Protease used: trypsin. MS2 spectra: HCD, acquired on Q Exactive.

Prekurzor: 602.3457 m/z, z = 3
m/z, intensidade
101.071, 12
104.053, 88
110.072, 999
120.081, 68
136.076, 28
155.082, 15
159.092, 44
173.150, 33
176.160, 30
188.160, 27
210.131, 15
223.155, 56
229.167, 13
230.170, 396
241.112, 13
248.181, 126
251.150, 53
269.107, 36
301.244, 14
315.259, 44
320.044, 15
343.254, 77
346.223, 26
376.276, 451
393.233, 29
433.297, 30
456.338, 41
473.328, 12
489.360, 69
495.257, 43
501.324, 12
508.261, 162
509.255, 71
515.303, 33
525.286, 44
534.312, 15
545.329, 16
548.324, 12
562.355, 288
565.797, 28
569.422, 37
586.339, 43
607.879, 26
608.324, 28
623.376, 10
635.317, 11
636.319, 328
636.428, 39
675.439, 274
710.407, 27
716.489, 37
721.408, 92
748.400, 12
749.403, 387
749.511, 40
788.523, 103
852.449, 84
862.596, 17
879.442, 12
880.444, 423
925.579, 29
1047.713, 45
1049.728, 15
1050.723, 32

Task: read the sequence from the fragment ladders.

Precursor (3+) at m/z 602.3457: neutral mass 1804.015 Da.

Start at 19.018 (water plus a proton) and follow the y series from the C-terminus:
y1 376.276: +357.258 = K(+229.16)
y2 562.355: +186.079 = W
y3 675.439: +113.084 = L/I
y4 788.523: +113.084 = L/I
y5 925.579: +137.056 = H
Whole peptide (MH+) minus the last y ion: 879.44 = a gap that this step does not resolve

b series from the N-terminal end, starting value H+ (1.007):
b1 393.233: +392.226 = Y with the terminal +229.16
b2 508.261: +115.028 = D
b3 636.319: +128.058 = Q
b4 749.403: +113.084 = L/I
b5 880.444: +131.041 = M

The peptide that matches is [TMT6plex]-YDQLMHLLWK[TMT6plex], with a calculated mass of 1804.011 Da. The mass differences alone cannot distinguish L from I.

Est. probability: 99%
Labelled peaks: [(110.072, "immonium H"), (376.276, "y1"), (880.444, "b5"), (230.170, "whole tag"), (749.403, "b4"), (636.319, "b3"), (562.355, "y2"), (675.439, "y3"), (508.261, "b2"), (788.523, "y4"), (721.408, "a4"), (104.053, "immonium M"), (852.449, "a5"), (509.255, "b6^2+"), (223.155, "internal HL-28"), (251.150, "internal HL"), (159.092, "immonium W"), (269.107, "internal MH"), (393.233, "b1"), (925.579, "y5"), (608.324, "a3"), (136.076, "immonium Y"), (565.797, "b7^2+"), (545.329, "y2-17"), (241.112, "internal MH-28"), (101.071, "immonium Q")]